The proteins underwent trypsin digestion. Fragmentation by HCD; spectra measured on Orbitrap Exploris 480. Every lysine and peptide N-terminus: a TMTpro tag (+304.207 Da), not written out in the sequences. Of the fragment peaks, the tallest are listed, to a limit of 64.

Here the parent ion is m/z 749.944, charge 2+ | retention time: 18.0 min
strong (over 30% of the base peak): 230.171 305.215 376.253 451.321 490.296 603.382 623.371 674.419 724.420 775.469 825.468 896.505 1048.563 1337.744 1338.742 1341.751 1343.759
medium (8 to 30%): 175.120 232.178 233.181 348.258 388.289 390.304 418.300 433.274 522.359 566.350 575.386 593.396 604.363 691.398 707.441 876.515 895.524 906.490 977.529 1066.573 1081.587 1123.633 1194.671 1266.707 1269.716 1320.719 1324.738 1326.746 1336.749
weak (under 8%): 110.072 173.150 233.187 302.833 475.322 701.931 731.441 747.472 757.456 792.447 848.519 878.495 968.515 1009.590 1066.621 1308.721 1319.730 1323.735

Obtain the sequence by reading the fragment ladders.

Precursor m/z = 749.944, charge = 2+, neutral mass = 1497.873 Da.

y series, reading in from the C-terminus, initial value water plus a proton (19.018):
y1 451.321: +432.303 = K(+304.21)
y2 566.350: +115.029 = D
y3 623.371: +57.021 = G
y4 724.420: +101.049 = T
y5 825.468: +101.048 = T
y6 896.505: +71.037 = A
y7 1009.590: +113.085 = L/I
y8 1066.621: +57.031 = G
y9 1123.633: +57.012 = G
Going from the last y ion to the whole peptide (MH+): 375.25 = A with the terminal +304.21

We read the b series from the N-terminus, starting from a proton (1.007):
b1 376.253: +375.246 = A with the terminal +304.21
b2 433.274: +57.021 = G
b3 490.296: +57.022 = G
b4 603.382: +113.086 = L/I
b5 674.419: +71.037 = A
b6 775.469: +101.050 = T
b7 876.515: +101.046 = T
b9 1048.563: +172.048 = possibly D + G (order not shown)
From the last b ion up to MH+ less water: 432.31 = K(+304.21)

Peptide: AGGLATTGDK | calculated mass: 1497.865 Da. Caveat: nothing in these steps tells L from I.

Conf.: very strong, 99%
Interpreted peaks:
- 451.321: y1 +K
- 566.350: y2 +D
- 623.371: y3 +G
- 724.420: y4 +T
- 825.468: y5 +T
- 896.505: y6 +A
- 1009.590: y7 +L
- 1066.621: y8 +G
- 1123.633: y9 +G
- 376.253: b1 +A
- 433.274: b2 +G
- 490.296: b3 +G
- 603.382: b4 +L
- 674.419: b5 +A
- 775.469: b6 +T
- 876.515: b7 +T
- 1048.563: b9 +GD
- 878.495: y6-H2O
- 757.456: b6-H2O
- 348.258: a1
- 575.386: a4
- 747.472: a6
- 848.519: a7
- 305.215: whole tag
Likely also present: LGESTNAAK/2 at m/z 749.94, with b2 475.322, y2 522.359, y3 593.396, b3 604.363, b4 691.398, y4 707.441, b5 792.447, y6 895.524, b6 906.490, b7 977.529, y8 1081.587